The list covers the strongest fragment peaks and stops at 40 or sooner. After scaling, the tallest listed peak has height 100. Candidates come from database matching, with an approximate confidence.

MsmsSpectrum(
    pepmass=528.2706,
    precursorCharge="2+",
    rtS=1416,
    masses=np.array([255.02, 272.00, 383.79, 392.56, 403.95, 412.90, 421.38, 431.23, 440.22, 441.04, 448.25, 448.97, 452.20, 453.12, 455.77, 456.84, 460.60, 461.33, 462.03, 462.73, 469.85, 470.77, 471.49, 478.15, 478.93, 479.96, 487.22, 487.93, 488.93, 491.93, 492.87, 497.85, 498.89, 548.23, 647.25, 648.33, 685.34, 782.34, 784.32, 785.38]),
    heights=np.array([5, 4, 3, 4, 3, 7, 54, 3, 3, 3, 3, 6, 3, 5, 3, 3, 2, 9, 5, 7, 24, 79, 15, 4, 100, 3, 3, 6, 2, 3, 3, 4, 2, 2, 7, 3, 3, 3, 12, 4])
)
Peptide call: DRHSQTGRV (0.99)
Modified residues: none; Share of listed intensity explained: 35%; Bond coverage: 5 of 8; Source protein: Ribosome-associated protein oga1 (oga1, O42914); Position in protein: 123-131; Organism: Schizosaccharomyces pombe; Measured neutral mass: 1054.527 Da; Residues the ladder does not order: S4-G7
Assigned peaks: y6 647.25; y7 784.32; y8++ 470.77; b2 272.00; b7 782.34; b8++ 469.85; b2-NH3 255.02; b4-H2O 478.15; y6 isotope 648.33; y7 isotope 785.38

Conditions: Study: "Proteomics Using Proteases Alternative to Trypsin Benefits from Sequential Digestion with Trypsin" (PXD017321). Organism: Schizosaccharomyces pombe OY26. The sample: strain: oy26; material: whole cell lysate; extract: in-gel digest with AspN. Proteins were digested with Asp-N. Spectra from LTQ Orbitrap Elite, fragmentation method CID. Fragment tolerance: 0.5 m/z.